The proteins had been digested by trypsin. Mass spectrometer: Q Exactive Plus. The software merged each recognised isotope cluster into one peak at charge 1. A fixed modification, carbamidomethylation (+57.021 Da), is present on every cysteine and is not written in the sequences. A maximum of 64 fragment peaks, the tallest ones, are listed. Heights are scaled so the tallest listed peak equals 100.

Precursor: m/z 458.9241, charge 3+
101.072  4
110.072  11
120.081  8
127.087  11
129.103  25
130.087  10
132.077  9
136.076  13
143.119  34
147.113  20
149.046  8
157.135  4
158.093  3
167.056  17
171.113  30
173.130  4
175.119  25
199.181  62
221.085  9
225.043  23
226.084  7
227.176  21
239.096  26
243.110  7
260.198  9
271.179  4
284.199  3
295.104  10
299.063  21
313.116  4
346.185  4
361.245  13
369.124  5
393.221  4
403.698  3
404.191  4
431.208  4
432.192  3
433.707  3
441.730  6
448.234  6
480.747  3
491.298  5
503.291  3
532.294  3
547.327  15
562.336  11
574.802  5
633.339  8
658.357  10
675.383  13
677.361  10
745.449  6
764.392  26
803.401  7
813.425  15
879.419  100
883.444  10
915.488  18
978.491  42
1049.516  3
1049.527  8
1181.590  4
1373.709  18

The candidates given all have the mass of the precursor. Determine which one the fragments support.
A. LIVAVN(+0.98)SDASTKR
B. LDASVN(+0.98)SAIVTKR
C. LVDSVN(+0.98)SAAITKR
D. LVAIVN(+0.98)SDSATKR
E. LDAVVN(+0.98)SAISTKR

Option: A; peptide: LIVAVN(+0.98)SDASTKR.

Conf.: 99%
Peaks accounted for:
int VA-CO 143.119
y_1-NH3 158.093
int VA 171.113
y_1 175.119
a_2 199.181
b_2 227.176
int IVA 284.199
y_8-H2O++ 431.208
y_9-H2O++ 480.747
y_4 491.298
y_5 562.336
y_11++ 574.802
y_6 677.361
y_7 764.392
y_8 879.419
y_9 978.491
y_10 1049.527